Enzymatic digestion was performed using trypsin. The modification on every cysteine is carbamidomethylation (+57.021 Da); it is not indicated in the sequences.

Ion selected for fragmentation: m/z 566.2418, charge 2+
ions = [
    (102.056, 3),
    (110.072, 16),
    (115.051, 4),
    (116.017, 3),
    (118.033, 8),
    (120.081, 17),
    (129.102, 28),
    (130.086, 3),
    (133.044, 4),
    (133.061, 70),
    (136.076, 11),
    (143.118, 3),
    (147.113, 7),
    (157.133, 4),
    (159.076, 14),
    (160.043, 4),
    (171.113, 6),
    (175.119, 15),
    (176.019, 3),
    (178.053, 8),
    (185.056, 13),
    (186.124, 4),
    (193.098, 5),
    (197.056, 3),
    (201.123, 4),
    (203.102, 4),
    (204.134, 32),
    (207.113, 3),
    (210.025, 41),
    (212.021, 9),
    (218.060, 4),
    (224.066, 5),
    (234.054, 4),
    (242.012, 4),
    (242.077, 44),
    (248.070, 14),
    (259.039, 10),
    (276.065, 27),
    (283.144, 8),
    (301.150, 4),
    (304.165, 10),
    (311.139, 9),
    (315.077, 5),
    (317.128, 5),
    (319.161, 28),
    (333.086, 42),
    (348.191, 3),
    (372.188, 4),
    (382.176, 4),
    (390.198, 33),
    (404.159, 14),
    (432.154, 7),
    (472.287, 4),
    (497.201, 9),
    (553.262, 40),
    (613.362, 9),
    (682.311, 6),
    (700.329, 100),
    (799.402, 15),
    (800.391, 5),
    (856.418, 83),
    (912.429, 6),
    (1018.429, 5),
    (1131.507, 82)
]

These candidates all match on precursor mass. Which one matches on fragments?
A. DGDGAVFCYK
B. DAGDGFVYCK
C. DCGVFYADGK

Candidate C: DCGVFYADGK. Matched b and y fragment ions: 1 for A, 1 for B and 11 for C.

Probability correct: 99%
Marked peaks: imm F 120.081; y(1)-H2O 129.102; y(1)-NH3 130.086; imm C(cam) 133.044; imm Y 136.076; y(1) 147.113; y(2)-H2O 186.124; y(2) 204.134; internal CG 218.060; a(2) 248.070; b(2) 276.065; internal FY-CO 283.144; y(3)-H2O 301.150; internal GVF 304.165; internal FY 311.139; b(3)-H2O 315.077; internal CGV 317.128; y(3) 319.161; b(3) 333.086; y(4)-H2O 372.188; internal FYA 382.176; y(4) 390.198; a(4) 404.159; b(4) 432.154; internal FYAD 497.201; y(5) 553.262; y(6) 700.329; y(7) 799.402; y(8) 856.418